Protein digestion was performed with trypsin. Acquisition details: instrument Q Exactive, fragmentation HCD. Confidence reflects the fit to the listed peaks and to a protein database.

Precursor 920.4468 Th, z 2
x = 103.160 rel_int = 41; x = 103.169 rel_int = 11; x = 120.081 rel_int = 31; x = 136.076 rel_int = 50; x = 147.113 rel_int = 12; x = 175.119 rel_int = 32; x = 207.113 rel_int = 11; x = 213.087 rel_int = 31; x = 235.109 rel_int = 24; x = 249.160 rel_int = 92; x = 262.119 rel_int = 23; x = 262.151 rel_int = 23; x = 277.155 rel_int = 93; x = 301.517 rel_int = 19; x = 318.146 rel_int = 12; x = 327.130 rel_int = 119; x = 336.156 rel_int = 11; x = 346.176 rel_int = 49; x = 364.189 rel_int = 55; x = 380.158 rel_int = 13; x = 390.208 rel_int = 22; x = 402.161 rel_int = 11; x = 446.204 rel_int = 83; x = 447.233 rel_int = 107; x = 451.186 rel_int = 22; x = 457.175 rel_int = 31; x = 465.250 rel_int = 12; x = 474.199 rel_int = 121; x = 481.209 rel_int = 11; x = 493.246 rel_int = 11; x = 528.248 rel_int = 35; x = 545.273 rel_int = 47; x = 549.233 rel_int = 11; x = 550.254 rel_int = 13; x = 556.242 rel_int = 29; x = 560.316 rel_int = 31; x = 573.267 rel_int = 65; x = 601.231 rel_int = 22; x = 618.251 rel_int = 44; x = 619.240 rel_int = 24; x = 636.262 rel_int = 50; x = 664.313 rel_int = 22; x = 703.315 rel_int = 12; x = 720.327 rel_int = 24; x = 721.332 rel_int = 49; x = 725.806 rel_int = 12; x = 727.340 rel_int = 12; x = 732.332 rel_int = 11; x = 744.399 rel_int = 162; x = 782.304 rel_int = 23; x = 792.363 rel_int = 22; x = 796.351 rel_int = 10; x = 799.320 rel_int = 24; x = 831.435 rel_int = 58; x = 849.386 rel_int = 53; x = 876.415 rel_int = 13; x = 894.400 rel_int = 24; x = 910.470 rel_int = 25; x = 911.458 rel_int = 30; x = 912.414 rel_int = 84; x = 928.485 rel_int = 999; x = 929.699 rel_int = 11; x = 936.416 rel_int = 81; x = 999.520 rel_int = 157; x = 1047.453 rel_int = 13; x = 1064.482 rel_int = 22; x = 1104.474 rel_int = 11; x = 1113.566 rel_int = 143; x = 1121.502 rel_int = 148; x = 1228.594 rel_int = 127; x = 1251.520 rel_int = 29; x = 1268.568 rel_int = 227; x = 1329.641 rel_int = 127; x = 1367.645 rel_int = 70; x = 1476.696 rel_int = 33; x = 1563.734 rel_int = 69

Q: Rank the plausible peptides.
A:
#1 IYSFTDNAPSPSIGGASR, probability 99%

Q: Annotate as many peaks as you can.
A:
immonium F: 120.081
immonium Y: 136.076
y1: 175.119
int. SF-CO: 207.113
int. SF: 235.109
a2: 249.160
y2: 262.151
b2: 277.155
int. SFT-H2O: 318.146
int. SFT: 336.156
b3-H2O: 346.176
b3: 364.189
y4: 390.208
int. TDNA: 402.161
y5: 447.233
int. SFTD: 451.186
b4-H2O: 493.246
y6: 560.316
b6: 727.340
y8: 744.399
y9: 831.435
b8-H2O: 894.400
y10-H2O: 910.470
b8: 912.414
y10: 928.485
y11: 999.520
y12: 1113.566
y13: 1228.594
y14: 1329.641
y15: 1476.696
y16: 1563.734

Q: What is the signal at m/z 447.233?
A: m/z: 447.233 | Ion: y5 | Description: the last 5 residues (GGASR), charge 1+

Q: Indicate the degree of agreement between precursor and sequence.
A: From the calculated m/z, 920.4472, an error of -0.5 ppm follows.

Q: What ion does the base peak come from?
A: The peak at m/z 928.485 belongs to y10, i.e. the last 10 residues (PSPSIGGASR), charge 1+.